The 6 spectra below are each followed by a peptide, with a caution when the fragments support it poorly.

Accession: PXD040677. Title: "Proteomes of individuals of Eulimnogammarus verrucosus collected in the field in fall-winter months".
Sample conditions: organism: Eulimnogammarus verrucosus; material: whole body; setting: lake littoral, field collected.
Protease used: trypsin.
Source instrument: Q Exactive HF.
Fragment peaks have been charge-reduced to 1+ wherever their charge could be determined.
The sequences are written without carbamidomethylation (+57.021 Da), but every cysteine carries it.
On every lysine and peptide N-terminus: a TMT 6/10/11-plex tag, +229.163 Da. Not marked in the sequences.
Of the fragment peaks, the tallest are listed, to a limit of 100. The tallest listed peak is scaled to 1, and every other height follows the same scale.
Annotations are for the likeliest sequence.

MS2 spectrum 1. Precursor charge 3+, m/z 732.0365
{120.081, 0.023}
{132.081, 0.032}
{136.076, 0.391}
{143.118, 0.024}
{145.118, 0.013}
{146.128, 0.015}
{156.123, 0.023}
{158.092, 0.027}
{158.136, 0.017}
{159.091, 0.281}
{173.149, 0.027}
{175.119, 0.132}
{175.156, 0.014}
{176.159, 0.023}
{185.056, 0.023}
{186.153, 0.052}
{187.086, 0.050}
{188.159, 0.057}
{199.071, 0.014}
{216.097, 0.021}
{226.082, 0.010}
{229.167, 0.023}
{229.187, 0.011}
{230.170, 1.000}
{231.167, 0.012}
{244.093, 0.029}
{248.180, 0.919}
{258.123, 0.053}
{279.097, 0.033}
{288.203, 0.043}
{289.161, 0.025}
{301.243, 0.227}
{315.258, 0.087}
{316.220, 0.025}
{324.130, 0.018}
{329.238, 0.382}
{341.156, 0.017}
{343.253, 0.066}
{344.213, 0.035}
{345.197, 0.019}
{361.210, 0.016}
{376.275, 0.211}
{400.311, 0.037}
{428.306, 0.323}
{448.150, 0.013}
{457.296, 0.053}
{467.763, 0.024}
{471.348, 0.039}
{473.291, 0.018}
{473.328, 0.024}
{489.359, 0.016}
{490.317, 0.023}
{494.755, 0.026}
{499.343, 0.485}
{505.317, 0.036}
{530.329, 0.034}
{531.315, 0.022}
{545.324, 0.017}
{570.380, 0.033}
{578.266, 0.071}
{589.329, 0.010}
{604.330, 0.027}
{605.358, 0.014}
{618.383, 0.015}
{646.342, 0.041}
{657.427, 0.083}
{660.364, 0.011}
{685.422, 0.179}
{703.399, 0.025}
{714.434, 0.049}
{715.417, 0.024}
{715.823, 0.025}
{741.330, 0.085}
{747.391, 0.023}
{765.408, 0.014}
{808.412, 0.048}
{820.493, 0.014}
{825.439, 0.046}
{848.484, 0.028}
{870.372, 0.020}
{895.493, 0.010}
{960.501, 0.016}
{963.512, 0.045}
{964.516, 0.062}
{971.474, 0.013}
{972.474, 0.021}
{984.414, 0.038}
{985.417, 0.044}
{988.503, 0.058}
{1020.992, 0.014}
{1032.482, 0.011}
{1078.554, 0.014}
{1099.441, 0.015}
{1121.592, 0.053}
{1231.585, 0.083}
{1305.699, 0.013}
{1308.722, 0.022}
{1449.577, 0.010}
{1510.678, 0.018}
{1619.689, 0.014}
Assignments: -
Candidate: unassigned

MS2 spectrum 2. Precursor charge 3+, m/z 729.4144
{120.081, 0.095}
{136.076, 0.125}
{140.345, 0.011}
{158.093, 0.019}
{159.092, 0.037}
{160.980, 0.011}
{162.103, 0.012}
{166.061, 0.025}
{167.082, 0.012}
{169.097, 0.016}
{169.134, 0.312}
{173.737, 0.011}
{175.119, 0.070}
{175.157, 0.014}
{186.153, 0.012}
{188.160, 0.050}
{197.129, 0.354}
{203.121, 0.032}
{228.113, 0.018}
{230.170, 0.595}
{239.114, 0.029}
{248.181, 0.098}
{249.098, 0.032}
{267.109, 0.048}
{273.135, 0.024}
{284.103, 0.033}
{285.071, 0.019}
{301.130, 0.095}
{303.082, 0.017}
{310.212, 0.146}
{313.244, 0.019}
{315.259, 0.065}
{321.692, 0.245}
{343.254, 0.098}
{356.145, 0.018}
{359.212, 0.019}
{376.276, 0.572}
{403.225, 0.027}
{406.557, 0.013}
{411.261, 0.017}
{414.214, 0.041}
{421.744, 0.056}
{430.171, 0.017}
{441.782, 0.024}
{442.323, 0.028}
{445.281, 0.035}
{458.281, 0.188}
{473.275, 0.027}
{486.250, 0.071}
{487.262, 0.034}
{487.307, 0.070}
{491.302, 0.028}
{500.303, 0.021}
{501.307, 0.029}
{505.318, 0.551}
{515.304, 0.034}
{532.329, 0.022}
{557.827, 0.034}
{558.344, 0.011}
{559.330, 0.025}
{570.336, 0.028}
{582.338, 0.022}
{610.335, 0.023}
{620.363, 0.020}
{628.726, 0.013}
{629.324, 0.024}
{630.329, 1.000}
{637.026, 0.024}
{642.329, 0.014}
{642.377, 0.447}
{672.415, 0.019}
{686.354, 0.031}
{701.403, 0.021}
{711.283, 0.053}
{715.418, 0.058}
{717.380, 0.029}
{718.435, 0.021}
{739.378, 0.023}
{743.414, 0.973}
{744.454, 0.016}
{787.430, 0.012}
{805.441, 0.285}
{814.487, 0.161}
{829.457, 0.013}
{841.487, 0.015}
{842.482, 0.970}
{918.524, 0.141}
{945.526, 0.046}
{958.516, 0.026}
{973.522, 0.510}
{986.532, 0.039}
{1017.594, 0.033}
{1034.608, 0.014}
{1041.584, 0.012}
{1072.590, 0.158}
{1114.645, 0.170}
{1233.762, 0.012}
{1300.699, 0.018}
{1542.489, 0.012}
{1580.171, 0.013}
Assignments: -
Candidate: no confident match

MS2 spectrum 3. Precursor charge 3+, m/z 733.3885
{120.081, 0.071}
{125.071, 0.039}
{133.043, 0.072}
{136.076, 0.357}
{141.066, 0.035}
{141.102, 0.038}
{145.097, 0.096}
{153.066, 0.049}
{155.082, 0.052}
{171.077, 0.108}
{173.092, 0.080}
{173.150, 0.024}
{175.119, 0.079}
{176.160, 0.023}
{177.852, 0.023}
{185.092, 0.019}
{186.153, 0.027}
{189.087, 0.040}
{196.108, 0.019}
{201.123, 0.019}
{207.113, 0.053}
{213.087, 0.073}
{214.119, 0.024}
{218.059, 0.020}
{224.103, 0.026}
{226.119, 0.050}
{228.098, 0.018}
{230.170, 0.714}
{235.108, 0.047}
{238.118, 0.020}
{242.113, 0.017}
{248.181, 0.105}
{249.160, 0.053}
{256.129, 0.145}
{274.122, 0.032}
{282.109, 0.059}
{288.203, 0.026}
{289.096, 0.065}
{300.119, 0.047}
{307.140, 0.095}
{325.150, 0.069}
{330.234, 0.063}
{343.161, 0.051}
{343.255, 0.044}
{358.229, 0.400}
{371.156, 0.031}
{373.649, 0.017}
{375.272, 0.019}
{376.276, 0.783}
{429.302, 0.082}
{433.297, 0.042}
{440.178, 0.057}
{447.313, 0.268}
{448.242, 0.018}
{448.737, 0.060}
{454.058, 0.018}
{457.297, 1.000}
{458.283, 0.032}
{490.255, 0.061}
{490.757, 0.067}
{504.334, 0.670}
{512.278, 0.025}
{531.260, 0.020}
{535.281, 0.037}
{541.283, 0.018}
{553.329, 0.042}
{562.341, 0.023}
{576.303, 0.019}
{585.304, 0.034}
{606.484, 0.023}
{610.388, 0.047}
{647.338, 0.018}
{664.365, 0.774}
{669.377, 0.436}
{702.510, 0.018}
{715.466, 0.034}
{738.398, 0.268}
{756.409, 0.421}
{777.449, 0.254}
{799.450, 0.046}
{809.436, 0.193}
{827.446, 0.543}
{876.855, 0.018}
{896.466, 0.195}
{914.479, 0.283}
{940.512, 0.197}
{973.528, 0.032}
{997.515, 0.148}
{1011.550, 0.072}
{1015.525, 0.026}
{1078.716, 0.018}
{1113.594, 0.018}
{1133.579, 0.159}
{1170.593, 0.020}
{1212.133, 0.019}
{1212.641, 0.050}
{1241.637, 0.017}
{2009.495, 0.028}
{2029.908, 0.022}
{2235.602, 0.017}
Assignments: -
Candidate: not identified

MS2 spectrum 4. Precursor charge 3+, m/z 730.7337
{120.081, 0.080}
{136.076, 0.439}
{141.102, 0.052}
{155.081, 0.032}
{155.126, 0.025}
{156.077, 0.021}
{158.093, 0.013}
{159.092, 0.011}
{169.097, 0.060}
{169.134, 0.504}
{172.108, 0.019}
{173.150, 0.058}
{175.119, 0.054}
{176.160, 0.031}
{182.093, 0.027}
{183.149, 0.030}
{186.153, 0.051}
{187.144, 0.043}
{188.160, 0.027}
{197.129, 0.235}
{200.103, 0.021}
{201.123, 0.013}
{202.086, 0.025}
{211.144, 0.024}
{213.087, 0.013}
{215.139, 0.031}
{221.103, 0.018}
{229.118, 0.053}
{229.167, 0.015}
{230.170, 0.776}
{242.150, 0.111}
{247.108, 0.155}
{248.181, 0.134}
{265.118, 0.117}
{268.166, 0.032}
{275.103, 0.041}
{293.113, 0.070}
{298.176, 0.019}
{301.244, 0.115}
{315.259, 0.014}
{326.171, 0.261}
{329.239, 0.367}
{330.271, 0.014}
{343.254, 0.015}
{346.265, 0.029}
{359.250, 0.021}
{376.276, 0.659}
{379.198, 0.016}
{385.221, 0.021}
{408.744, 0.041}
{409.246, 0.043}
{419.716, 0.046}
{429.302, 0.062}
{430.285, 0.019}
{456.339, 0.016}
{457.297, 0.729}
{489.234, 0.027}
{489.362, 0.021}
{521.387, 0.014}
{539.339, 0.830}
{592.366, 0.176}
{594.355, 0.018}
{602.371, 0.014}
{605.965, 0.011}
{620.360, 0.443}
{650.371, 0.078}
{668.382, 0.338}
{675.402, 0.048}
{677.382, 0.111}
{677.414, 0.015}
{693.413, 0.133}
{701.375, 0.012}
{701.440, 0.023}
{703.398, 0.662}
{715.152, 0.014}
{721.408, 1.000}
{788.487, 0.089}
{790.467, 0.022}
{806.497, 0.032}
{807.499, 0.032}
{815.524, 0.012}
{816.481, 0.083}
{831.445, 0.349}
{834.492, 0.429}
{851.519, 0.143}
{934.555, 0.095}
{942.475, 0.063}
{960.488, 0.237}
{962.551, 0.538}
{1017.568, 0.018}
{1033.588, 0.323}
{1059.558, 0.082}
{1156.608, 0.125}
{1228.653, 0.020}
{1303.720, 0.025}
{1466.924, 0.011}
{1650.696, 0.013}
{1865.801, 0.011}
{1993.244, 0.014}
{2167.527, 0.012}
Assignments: -
Candidate: no reliable match

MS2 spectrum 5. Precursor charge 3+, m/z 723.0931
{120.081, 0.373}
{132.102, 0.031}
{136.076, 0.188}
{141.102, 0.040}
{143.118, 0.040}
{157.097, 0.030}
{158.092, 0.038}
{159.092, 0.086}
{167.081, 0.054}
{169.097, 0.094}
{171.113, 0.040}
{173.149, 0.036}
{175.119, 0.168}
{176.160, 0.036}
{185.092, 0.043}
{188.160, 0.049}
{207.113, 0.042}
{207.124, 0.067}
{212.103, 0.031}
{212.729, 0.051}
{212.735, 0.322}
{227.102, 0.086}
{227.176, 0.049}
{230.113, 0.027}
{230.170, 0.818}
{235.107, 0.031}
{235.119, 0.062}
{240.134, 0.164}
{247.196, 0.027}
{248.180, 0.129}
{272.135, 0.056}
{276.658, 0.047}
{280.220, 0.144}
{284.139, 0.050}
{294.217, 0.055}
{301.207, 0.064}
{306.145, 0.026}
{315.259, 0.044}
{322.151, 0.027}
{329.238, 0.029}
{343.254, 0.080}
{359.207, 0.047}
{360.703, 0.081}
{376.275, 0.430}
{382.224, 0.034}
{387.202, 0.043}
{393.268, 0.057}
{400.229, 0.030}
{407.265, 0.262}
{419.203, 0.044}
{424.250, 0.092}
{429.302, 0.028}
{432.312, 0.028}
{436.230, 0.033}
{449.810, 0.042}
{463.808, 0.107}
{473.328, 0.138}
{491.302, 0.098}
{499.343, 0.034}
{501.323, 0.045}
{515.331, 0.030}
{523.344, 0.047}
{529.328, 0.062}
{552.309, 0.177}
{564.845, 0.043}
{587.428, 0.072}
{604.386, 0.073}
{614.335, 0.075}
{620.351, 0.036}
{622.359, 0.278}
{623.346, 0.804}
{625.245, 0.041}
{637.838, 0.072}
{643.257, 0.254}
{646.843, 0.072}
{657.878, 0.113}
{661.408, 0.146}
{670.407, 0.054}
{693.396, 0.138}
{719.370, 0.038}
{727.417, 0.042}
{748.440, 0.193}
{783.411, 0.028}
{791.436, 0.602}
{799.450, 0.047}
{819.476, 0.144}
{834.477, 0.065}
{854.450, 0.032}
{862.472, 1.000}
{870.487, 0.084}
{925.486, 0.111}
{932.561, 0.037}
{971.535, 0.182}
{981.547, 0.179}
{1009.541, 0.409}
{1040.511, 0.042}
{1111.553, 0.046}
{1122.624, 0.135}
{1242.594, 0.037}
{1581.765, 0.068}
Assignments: -
Candidate: no peptide assigned

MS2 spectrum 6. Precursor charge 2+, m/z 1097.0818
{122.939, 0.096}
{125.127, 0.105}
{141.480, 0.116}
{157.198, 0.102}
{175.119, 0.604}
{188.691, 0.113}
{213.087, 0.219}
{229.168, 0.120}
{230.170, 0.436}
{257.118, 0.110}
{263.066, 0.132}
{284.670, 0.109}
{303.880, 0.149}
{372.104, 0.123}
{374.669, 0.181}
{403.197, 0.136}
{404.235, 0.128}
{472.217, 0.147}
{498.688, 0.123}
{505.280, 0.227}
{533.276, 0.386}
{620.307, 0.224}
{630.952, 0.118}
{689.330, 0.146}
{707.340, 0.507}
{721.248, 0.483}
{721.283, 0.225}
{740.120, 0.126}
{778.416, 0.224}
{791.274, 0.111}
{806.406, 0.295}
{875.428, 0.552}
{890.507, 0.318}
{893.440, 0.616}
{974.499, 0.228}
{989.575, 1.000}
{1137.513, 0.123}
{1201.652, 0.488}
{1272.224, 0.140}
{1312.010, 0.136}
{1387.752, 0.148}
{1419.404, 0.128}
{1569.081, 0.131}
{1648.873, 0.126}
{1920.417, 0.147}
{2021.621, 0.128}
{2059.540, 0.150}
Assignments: -
Candidate: unidentified